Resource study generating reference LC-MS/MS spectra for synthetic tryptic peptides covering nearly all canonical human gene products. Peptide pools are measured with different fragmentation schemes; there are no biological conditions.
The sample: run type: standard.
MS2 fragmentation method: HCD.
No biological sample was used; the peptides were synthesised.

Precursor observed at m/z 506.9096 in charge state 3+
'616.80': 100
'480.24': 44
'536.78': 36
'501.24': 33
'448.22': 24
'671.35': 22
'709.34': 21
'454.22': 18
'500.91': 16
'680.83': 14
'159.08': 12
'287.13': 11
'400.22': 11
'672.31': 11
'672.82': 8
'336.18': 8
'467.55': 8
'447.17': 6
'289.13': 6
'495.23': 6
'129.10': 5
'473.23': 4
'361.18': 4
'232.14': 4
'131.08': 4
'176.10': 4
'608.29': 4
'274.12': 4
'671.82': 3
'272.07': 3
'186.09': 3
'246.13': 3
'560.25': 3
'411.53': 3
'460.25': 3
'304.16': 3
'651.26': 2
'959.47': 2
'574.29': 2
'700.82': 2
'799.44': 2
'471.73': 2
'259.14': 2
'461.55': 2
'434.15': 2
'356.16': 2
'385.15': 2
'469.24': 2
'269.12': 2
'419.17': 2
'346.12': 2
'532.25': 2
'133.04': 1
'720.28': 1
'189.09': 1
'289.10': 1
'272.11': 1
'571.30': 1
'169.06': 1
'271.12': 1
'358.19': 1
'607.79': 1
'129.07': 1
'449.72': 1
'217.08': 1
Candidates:
- TGQC[+57.0215]IC[+57.0215]KPNVEGR, probability 99%
Chemical formula: C60H103N21O21S2
Precursor mass error: -0.6 ppm
Share of listed intensity explained: 82%
Observed mass: 1517.707 Da
Residues whose order the peaks leave open: G12-R13
What each peak is:
- a2, 131.08
- imm. C(cam), 133.04
- b2, 159.08
- int GQ, 186.09
- y2, 232.14
- int C[+57.0215]I-CO, 246.13
- a3, 259.14
- b3-H2O, 269.12
- int C[+57.0215]I, 274.12
- b3, 287.13
- int QC[+57.0215], 289.10
- int C[+57.0215]K, 289.13
- y6(2+), 336.18
- int GQC[+57.0215], 346.12
- y3, 361.18
- y7(2+), 400.22
- y10(3+), 411.53
- a4, 419.17
- int C[+57.0215]IC[+57.0215], 434.15
- b4, 447.17
- y11(3+), 454.22
- y4, 460.25
- y8-NH3(2+), 471.73
- y12(3+), 473.23
- y8(2+), 480.24
- parent-H2O(3+), 500.91
- parent-NH3(3+), 501.24
- a5, 532.25
- y9(2+), 536.78
- b5, 560.25
- y5, 574.29
- y10-H2O(2+), 607.79
- y10-NH3(2+), 608.29
- y10(2+), 616.80
- y6, 671.35
- y11-H2O(2+), 671.82
- y11(2+), 680.83
- y12-NH3(2+), 700.82
- y12(2+), 709.34
- b6, 720.28
- y7, 799.44
- y8, 959.47